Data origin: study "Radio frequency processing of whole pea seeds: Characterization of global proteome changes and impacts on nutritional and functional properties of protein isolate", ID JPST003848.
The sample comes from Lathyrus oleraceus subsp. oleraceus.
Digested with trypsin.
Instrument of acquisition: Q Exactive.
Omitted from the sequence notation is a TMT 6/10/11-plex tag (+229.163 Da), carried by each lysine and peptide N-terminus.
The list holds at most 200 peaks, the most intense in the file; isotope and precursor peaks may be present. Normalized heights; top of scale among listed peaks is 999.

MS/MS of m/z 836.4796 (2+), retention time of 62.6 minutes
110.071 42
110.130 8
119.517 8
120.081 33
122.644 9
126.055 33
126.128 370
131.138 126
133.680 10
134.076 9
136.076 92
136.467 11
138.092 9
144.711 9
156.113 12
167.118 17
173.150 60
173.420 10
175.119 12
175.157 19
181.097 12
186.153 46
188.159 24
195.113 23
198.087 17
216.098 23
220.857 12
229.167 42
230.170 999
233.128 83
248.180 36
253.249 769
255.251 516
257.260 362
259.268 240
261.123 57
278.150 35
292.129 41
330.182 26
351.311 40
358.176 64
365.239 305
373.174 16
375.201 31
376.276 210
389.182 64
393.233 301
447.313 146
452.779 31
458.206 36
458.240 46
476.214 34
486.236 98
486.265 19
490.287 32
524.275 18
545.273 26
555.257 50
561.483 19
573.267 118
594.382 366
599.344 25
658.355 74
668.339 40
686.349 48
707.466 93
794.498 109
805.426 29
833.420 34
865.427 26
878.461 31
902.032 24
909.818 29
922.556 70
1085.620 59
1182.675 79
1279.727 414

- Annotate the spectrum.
  y1+ +K 376.276, y2+ +A 447.313, y3+ +F 594.382, y4+ +I 707.466, y5+ +S 794.498, y6+ +Q 922.556, y7+ +Y 1085.620, y8+ +P 1182.675, y9+ +P 1279.727, b1+ +Y 393.233, b2+ +P 490.287, b5+ +PYQ 878.461, y6-H2O++ 452.779, a1+ 365.239, internal PPY 358.176, internal PYQ 389.182, internal PYQS 476.214, internal PPYQ 486.236, internal PPYQS 573.267, internal PPYQSI 686.349, imm F 120.081, imm Y 136.076, whole tag 230.170, tag reporter 126.128, tag reporter 131.138

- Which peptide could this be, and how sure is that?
  - YPPYQSIFAK [0.99]